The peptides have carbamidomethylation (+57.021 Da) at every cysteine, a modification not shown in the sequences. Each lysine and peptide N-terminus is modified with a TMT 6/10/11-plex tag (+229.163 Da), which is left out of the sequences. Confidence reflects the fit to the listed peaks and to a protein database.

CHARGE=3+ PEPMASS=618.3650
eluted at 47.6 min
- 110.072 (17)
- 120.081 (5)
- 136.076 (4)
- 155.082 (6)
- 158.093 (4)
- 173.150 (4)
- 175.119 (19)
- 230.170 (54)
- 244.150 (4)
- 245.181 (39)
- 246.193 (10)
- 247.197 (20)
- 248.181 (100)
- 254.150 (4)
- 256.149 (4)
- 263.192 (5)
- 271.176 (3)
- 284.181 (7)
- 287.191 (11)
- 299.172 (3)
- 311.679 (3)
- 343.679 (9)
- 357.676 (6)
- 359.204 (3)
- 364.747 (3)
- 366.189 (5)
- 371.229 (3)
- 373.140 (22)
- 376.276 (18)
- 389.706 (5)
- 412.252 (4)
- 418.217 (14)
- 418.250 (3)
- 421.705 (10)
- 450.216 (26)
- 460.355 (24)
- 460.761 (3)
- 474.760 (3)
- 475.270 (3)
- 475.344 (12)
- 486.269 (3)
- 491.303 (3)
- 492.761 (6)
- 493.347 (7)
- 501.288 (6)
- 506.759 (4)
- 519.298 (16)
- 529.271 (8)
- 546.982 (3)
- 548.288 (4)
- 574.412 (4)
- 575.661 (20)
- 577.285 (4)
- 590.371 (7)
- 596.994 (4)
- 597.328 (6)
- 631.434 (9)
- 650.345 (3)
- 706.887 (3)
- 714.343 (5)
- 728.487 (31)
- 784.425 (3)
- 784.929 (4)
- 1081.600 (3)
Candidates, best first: {"EM[+15.9949]AHQGLLPGVVK": 0.99}
Elemental formula: C77[13C]8H143N19[15N]2O22S; Calculated monoisotopic mass: 1852.0646 Da; Mass error: +4.6 ppm; Explained intensity: 32%; Bond coverage: 10 of 12; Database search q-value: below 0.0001; Protein: Small ribosomal subunit protein uS14 (rpsN, P52858); Stretches of unproven order: E1-A3
Peaks accounted for:
m/z 376.276: y1
m/z 475.344: y2
m/z 574.412: y3
m/z 631.434: y4
m/z 728.487: y5
m/z 364.747: y5^2
m/z 577.285: b3
m/z 714.343: b4
m/z 357.676: b4^2
m/z 421.705: b5^2
m/z 450.216: b6^2
m/z 506.759: b7^2
m/z 650.345: b4-64
m/z 254.150: int PGV
m/z 299.172: int QGL
m/z 412.252: int QGLL
m/z 110.072: imm H
m/z 230.170: tag ion

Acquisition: The material is from Synechococcus elongatus PCC 7942 = FACHB-805. Sample conditions: strain: PCC 7942; method: TMT labelling, nanoLC-MS/MS Q Exactive HF-X, HCD DDA; mixed conditions: uninduced, 2 h induced, 4 h induced degron system (3 replicates each). Digestion was done with trypsin.